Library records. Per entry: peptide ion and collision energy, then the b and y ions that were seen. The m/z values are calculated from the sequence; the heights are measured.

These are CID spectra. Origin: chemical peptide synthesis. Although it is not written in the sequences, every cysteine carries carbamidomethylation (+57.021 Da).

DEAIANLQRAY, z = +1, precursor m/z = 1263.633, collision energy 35
MZ:409.219; y:1; ann:y3
MZ:429.198; y:1; ann:b4
MZ:500.235; y:1; ann:b5
MZ:537.278; y:1; ann:y4
MZ:614.278; y:1; ann:b6
MZ:650.362; y:2; ann:y5
MZ:727.362; y:3; ann:b7
MZ:764.405; y:2; ann:y6
MZ:835.442; y:2; ann:y7
MZ:855.421; y:1; ann:b8
MZ:948.526; y:2; ann:y8
MZ:1011.522; y:15; ann:b9
MZ:1019.563; y:40; ann:y9
MZ:1082.559; y:9; ann:b10
MZ:1148.606; y:100; ann:y10

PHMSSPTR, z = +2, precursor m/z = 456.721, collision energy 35
MZ:175.119; y:3; ann:y1
MZ:235.119; y:83; ann:b2
MZ:270.615; y:1; ann:b5++
MZ:274.145; y:1; ann:y5++
MZ:276.167; y:1; ann:y2
MZ:319.142; y:1; ann:b6++
MZ:366.159; y:11; ann:b3
MZ:369.666; y:1; ann:b7++
MZ:373.219; y:5; ann:y3
MZ:408.195; y:80; ann:y7++
MZ:540.224; y:2; ann:b5
MZ:547.283; y:39; ann:y5
MZ:637.276; y:1; ann:b6
MZ:678.324; y:100; ann:y6
MZ:738.324; y:1; ann:b7
MZ:815.383; y:2; ann:y7

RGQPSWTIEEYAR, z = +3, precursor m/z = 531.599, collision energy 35
MZ:175.119; y:15; ann:y1
MZ:205.113; y:2; ann:y3++
MZ:214.130; y:1; ann:b2
MZ:220.124; y:1; ann:b4++
MZ:246.156; y:13; ann:y2
MZ:263.640; y:2; ann:b5++
MZ:334.156; y:10; ann:y5++
MZ:342.188; y:11; ann:b3
MZ:356.680; y:7; ann:b6++
MZ:390.698; y:24; ann:y6++
MZ:407.204; y:28; ann:b7++
MZ:409.219; y:27; ann:y3
MZ:439.241; y:10; ann:b4
MZ:441.222; y:24; ann:y7++
MZ:463.746; y:35; ann:b8++
MZ:526.273; y:22; ann:b5
MZ:528.267; y:1; ann:b9++
MZ:538.262; y:27; ann:y4
MZ:577.777; y:3; ann:y9++
MZ:592.788; y:18; ann:b10++
MZ:626.304; y:4; ann:y10++
MZ:667.305; y:100; ann:y5
MZ:674.320; y:16; ann:b11++
MZ:690.333; y:5; ann:y11++
MZ:709.839; y:14; ann:b12++
MZ:712.353; y:14; ann:b6
MZ:780.389; y:21; ann:y6
MZ:813.400; y:19; ann:b7
MZ:881.436; y:8; ann:y7
MZ:926.484; y:9; ann:b8
MZ:1055.527; y:1; ann:b9
MZ:1067.516; y:4; ann:y8
MZ:1184.569; y:1; ann:b10